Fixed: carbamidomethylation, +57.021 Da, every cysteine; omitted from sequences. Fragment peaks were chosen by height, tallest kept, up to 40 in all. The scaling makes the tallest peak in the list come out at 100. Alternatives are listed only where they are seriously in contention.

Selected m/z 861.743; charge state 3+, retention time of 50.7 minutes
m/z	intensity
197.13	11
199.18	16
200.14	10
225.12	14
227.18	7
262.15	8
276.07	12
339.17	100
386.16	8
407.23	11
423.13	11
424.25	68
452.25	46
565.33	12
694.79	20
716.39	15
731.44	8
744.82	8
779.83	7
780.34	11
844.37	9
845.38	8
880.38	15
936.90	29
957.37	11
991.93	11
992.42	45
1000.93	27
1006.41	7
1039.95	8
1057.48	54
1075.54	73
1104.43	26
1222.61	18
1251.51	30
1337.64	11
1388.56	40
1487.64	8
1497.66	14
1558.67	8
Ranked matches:
1. QLNIIQNAEAVHFFCNYEESR via the M+1 peak (very likely, 90%)
PTMs: only the fixed ones
Chemical formula: C113H168N32O36S
Calculated mass: 2581.2020 Da
Matched intensity: 64%
Cleavages seen: 11 of 20
Organism: Homo sapiens
Interpreted peaks: 262.15 = y(2), 957.37 = y(7), 1104.43 = y(8), 1251.51 = y(9), 1388.56 = y(10), 694.79 = y(10)^2, 1487.64 = y(11), 1558.67 = y(12), 779.83 = y(12)^2, 844.37 = y(13)^2, 936.90 = y(15)^2, 1000.93 = y(16)^2, 1057.48 = y(17)^2, 991.93 = y(16)-H2O^2, 992.42 = y(16)-NH3^2, 225.12 = b(2)-NH3, 339.17 = b(3)-NH3, 452.25 = b(4)-NH3, 565.33 = b(5)-NH3, 199.18 = II-CO internal, 227.18 = II internal, 386.16 = NAEA internal, 780.34 = y(12)^2 iso1

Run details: This sample is of Homo sapiens origin. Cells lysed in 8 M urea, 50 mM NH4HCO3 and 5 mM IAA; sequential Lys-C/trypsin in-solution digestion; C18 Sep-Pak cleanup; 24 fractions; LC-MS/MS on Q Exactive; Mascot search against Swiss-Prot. Peptide fragmentation: HCD.